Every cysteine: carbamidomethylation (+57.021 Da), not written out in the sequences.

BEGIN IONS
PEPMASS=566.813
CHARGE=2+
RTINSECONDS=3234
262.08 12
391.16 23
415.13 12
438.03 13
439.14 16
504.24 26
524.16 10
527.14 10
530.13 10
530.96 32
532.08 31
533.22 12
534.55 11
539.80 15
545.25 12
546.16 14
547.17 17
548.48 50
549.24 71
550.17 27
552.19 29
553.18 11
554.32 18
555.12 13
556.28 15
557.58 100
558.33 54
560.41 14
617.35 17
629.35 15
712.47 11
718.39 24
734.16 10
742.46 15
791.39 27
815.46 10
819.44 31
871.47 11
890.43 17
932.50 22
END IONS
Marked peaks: y2 at 262.08, y3 at 391.16, y4 at 504.24, y5 at 617.35, y6 at 718.39, y7 at 819.44, y8 at 932.50, b4 at 415.13, b6 at 629.35, b7 at 742.46, b8 at 871.47, p-H2O^2+ at 557.58
First choice: AELTTLLESR
How sure: near certain, 99%
Formula: C48H85N13O18; Calculated mass: 1131.6136 Da; Share of listed intensity explained: 35%; Backbone bonds with an ion: 7 of 9; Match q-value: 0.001; Measured neutral mass: 1131.611 Da; Cleavage: one end was not made by the enzyme

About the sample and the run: Protease used: trypsin. Fragmentation technique: CID. Fragments were measured at unit resolution, so match them within 0.5 m/z.